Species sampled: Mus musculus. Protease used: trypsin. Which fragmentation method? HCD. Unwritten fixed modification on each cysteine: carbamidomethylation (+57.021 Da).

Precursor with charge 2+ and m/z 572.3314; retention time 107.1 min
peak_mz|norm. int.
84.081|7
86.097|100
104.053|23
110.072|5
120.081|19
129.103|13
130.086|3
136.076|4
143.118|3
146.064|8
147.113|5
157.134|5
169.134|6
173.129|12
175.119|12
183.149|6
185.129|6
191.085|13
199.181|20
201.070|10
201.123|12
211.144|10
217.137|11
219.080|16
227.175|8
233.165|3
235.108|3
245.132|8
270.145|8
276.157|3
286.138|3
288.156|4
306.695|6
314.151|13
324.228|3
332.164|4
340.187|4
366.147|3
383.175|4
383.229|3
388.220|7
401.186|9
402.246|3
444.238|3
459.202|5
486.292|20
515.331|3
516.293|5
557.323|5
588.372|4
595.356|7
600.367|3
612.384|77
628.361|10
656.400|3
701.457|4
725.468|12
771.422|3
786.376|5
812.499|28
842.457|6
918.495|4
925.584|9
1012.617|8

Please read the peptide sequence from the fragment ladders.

A neutral mass of 1142.648 Da follows from the precursor at m/z 572.3314 with charge 2+.

Here is the y series, read from the C-terminus and starting from water plus a proton (19.018):
y1 175.119: +156.101 = R
y3 402.246: +227.127 = a gap consistent with A + R, or L/I + N, or Q + V
y4 515.331: +113.085 = L/I
y5 612.384: +97.053 = P
y6 725.468: +113.084 = L/I
y7 812.499: +87.031 = S
y8 925.584: +113.085 = L/I
y9 1012.617: +87.033 = S
Subtract the last y ion from the whole peptide (MH+): 131.04 = M

The b ions, taken from the N-terminus, build up from a proton (1.007):
b2 219.080: +218.073 = a gap consistent with A + M(+15.99), or M + S
b3 332.164: +113.084 = L/I

These singly charged ions give only part of the sequence: MSLSLPL<gap 227.127>R. Mass does not tell L from I, so L stands for either.

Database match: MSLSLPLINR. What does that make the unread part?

- IN: calculated 227.127, observed 227.127
Peptide mass: 1142.648 Da (calculated).

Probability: 99%
Peak identities:
- 86.097: immonium L/I
- 612.384: y5
- 812.499: y7
- 104.053: immonium M
- 199.181: LI-CO internal
- 219.080: b2
- 314.151: b3-H2O
- 191.085: a2
- 175.119: y1
- 173.129: SL-CO internal
- 201.123: SL internal
- 725.468: y6
- 201.070: b2-H2O
- 211.144: LP internal
- 401.186: b4-H2O
- 925.584: y8
- 270.145: SLS-H2O internal
- 1012.617: y9
- 227.175: LI internal
- 595.356: y5-NH3
- 306.695: y5++
- 183.149: LP-CO internal
- 288.156: SLS internal
- 332.164: b3
- 515.331: y4
- 402.246: y3
- 324.228: LPL internal